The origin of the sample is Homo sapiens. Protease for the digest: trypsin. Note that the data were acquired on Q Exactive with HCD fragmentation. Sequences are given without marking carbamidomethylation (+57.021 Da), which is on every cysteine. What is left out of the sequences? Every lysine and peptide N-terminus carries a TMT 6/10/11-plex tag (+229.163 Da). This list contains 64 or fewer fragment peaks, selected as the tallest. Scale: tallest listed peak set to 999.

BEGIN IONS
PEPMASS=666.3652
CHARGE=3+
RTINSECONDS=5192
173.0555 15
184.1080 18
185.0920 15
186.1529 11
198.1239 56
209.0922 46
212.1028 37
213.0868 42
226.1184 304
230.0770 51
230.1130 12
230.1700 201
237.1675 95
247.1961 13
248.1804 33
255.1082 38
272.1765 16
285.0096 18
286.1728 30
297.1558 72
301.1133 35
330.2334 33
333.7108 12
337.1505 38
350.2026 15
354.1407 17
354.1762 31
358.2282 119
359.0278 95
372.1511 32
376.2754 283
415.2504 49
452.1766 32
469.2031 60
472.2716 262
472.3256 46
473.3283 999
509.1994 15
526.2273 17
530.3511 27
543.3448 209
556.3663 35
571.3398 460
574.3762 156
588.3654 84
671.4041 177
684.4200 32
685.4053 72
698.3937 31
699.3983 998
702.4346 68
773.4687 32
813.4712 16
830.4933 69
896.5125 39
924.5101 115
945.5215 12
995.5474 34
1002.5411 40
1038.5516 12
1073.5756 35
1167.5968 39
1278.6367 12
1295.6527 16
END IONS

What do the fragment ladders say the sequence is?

Precursor m/z 666.3652, charge 3+, neutral mass 1996.074 Da.

For the y series, read from the C-terminus and start from water plus a proton (19.018):
y1 376.2754: +357.2576 = K(+229.16)
y2 473.3283: +97.0529 = P
y3 574.3762: +101.0479 = T
y4 702.4346: +128.0584 = Q
y5 773.4687: +71.0341 = A
y6 830.4933: +57.0246 = G
y7 945.5215: +115.0282 = D
y8 1002.5411: +57.0196 = G
y9 1073.5756: +71.0345 = A
MH+ - last y ion: 923.51 = an unassigned stretch

b ladder from the N-terminus, baseline proton = 1.007:
b1 358.2282: +357.2209 = Q with the terminal +229.16
b2 415.2504: +57.0222 = G
b3 472.2716: +57.0212 = G
b4 571.3398: +99.0682 = V
b5 699.3983: +128.0585 = Q
b7 924.5101: +225.1118 = a gap that may be P + Q (this step gives no order)
b8 995.5474: +71.0373 = A
b10 1167.5968: +172.0494 = a gap that may be D + G (this step gives no order)
b 1295.6527: +128.0559 = a gap that may be Q, or A + G (this step gives no order)

Reading, N- to C-terminus: QGGVQ[gap 225.1118]AGDGAQTPK (unresolved stretches are given as masses).

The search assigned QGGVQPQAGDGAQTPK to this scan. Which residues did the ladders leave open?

PQ weighs 225.111, for the gap of 225.1118.
Its calculated mass is 1996.074 Da, and the precursor gives 1996.074.

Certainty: near certain, 99%
Matched peaks:
mz,ion
173.0555,int GD
198.1239,int QP-CO
212.1028,int QT-H2O
226.1184,int QP
230.0770,int GDG
230.1130,int QT
230.1700,tag ion
237.1675,y2^2
297.1558,int PQA
301.1133,int AGDG
330.2334,a1
354.1762,int QPQ
358.2282,b1
372.1511,int QAGD
376.2754,y1
415.2504,b2
469.2031,int PQAGD
472.2716,b3
473.3283,y2
526.2273,int PQAGDG
543.3448,a4
556.3663,y3-H2O
571.3398,b4
574.3762,y3
671.4041,a5
684.4200,y4-H2O
685.4053,y4-NH3
699.3983,b5
702.4346,y4
773.4687,y5
813.4712,y6-NH3
830.4933,y6
896.5125,a7
924.5101,b7
945.5215,y7
995.5474,b8
1002.5411,y8
1073.5756,y9
1167.5968,b10
1278.6367,b12-NH3
1295.6527,b12